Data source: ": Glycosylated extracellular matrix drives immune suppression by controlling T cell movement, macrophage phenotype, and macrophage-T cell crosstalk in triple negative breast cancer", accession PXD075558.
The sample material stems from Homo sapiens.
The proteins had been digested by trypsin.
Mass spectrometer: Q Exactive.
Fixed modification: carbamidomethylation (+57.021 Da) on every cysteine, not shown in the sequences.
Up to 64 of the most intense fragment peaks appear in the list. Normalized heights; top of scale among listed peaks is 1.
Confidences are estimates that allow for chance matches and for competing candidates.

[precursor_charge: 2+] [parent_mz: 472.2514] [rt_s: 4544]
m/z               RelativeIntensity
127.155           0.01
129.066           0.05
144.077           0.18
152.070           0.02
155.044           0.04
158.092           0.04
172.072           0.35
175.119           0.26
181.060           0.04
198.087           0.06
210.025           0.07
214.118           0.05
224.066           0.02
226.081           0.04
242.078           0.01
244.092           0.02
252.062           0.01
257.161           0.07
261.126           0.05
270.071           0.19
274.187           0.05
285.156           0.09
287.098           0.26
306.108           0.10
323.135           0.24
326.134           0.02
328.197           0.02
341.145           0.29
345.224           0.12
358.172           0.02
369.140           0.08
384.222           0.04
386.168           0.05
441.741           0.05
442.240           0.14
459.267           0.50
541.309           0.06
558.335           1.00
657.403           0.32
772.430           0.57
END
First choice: (+43.01)-QDVVNAVR [likely, 80%] or other [unlikely, 20%]
Peak identities:
a1 144.077
y1-NH3 158.092
b1 172.072
y1 175.119
VN internal 214.118
y2-NH3 257.161
b2-NH3 270.071
y2 274.187
VNA internal 285.156
b2 287.098
y3-NH3 328.197
y3 345.224
a3 358.172
b3-NH3 369.140
VVNA internal 384.222
b3 386.168
y4-NH3 442.240
y4 459.267
y5-NH3 541.309
y5 558.335
y6 657.403
y7 772.430